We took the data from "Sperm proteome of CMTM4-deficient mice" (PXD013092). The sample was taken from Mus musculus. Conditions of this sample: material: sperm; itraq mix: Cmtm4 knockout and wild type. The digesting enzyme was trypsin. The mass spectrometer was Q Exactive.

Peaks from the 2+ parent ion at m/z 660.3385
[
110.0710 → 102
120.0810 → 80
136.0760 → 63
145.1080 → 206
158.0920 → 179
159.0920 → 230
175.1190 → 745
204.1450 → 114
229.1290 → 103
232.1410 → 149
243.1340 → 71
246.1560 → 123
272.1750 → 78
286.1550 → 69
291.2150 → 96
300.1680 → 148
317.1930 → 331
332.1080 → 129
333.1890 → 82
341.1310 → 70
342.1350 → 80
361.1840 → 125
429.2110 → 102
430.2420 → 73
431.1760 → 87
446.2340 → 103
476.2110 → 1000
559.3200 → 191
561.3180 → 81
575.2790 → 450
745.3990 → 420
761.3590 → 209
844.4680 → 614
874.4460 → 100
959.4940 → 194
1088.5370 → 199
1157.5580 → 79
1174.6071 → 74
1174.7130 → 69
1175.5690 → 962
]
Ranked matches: {"(+144.10)-SEDVWLEAAR": "99%"}
PTMs: an iTRAQ 4-plex tag on the N-terminus
Precursor error: -1.1 ppm
Explained intensity: 75%
Bond coverage: 9 of 9
Source protein: Pre-mRNA-processing factor 6 (Prpf6, Q91YR7)
Protein positions: 342-351
Precursor neutral mass: 1318.662 Da
Labelled peaks:
175.1190: y1
246.1560: y2
317.1930: y3
446.2340: y4
559.3200: y5
745.3990: y6
844.4680: y7
959.4940: y8
1088.5370: y9
232.1410: b1
361.1840: b2
476.2110: b3
575.2790: b4
761.3590: b5
874.4460: b6
158.0920: y1-NH3
229.1290: y2-NH3
300.1680: y3-NH3
429.2110: y4-NH3
204.1450: a1
333.1890: a2
243.1340: internal LE
286.1550: internal VW
159.0920: imm W
145.1080: whole tag